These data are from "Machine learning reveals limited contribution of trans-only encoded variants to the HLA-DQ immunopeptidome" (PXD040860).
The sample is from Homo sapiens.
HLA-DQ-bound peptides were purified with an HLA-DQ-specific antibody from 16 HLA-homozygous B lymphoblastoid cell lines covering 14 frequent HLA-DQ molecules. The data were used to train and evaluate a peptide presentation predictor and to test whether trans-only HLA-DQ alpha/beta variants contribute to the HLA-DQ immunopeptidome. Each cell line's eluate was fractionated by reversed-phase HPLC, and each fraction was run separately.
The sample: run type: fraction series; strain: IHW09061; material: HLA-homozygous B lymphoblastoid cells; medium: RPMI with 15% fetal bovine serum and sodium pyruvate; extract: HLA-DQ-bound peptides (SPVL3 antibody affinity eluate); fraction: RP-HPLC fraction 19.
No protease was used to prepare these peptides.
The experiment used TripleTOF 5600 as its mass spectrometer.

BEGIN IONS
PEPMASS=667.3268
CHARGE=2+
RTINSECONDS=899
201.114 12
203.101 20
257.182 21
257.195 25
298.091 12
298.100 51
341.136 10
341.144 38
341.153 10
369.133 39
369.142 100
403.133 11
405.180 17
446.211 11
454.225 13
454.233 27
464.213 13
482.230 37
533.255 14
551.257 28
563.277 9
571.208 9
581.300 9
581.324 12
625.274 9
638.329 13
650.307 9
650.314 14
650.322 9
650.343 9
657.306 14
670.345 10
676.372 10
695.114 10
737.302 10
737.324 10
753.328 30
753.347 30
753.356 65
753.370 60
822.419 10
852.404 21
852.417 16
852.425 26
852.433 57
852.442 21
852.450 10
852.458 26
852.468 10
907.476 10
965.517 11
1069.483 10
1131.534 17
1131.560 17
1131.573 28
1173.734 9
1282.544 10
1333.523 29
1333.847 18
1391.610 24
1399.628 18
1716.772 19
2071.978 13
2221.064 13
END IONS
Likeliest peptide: (pyro)-QDAAIVGYKDSPS [99%]
Modified residues: cyclisation to pyroglutamate on the N-terminus
Mass error: +14.5 ppm
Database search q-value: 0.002
Protein: Profilin-1 (PFN1, P07737)
Protein positions: 18-30
Species: Homo sapiens
Neutral mass: 1332.639 Da
Order not shown by the fragments: Q1-A3, K9-S11, P12-S13
What each peak is:
b4: 369.14
b3: 298.10
a4: 341.14
b5: 482.23
y7: 753.35
a5: 454.23
y8: 852.40
y2: 203.10
b11: 1131.53
y5: 533.26
b5-18: 464.21
b7: 638.33
y9: 965.52
b6: 581.30
b6-18: 563.28